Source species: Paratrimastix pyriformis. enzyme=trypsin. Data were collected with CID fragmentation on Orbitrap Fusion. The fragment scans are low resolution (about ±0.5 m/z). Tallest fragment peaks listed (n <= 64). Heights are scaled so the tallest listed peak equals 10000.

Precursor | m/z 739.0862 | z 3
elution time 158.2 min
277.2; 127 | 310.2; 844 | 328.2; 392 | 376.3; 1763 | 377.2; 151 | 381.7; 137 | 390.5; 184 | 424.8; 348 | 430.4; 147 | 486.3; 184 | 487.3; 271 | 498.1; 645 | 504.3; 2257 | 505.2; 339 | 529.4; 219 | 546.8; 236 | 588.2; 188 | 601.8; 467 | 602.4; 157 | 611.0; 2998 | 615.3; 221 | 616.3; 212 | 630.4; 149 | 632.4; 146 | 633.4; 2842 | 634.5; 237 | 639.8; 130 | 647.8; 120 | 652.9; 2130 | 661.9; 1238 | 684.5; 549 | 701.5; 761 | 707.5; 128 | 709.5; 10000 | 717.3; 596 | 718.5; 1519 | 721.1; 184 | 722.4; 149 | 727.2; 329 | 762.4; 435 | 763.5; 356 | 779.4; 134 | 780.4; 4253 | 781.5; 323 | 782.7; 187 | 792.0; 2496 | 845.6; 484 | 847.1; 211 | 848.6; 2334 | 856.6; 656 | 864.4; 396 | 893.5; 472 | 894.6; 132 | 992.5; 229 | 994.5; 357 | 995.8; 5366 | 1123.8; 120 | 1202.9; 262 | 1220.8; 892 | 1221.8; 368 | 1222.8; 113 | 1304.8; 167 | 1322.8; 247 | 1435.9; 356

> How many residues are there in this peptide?
Number of residues: 15.

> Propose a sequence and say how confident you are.
[TMT6plex]-TVVTAFFPETLFEQK[TMT6plex]
Conf.: almost certain

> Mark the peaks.
709.5: b11-H2O++
995.8: b7
780.4: y4
611.0: y8++
633.4: y3
792.0: b12++
848.6: b6
504.3: y2
652.9: b10-H2O++
376.3: y1
718.5: b11++
661.9: b10++
1220.8: y8
701.5: b5
856.6: b13++
684.5: y9++
762.4: y4-H2O
994.5: y6
1435.9: b11
505.2: y2 13C
781.5: y4 13C
487.3: y2-NH3
1322.8: b10
634.5: y3 13C
546.8: b8++
615.3: y3-H2O
529.4: b3
377.2: y1 13C